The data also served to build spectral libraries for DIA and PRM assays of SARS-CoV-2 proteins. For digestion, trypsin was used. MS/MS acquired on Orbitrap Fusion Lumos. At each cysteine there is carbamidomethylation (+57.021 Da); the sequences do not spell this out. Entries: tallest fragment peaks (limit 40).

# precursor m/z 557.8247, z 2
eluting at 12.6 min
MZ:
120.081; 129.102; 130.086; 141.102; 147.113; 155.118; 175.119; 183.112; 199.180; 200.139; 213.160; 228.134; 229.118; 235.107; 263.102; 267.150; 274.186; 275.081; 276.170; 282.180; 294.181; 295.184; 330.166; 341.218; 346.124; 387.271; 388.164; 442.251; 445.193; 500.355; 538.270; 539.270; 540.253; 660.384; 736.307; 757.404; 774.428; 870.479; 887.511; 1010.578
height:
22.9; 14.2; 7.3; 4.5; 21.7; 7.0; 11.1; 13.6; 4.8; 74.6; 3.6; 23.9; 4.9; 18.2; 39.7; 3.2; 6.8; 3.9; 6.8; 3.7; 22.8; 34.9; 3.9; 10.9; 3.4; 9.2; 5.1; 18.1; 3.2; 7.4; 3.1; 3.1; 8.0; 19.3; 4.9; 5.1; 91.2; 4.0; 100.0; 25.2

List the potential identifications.
1. NLLNCLIVR | almost certain, 99%

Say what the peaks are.
y1 at 175.12, a2 at 200.14, internal IV at 213.16, b2 at 228.13, y2 at 274.19, internal NC at 275.08, b3 at 341.22, y3 at 387.27, internal LNC at 388.16, y4 at 500.36, y5 at 660.38, y6-17 at 757.40, y6 at 774.43, y7-17 at 870.48, y7 at 887.51

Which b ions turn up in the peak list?
b2 and b3.

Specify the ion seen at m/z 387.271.
The annotation at m/z 387.271 is y3, which stands for the last 3 residues (IVR), charge 1+.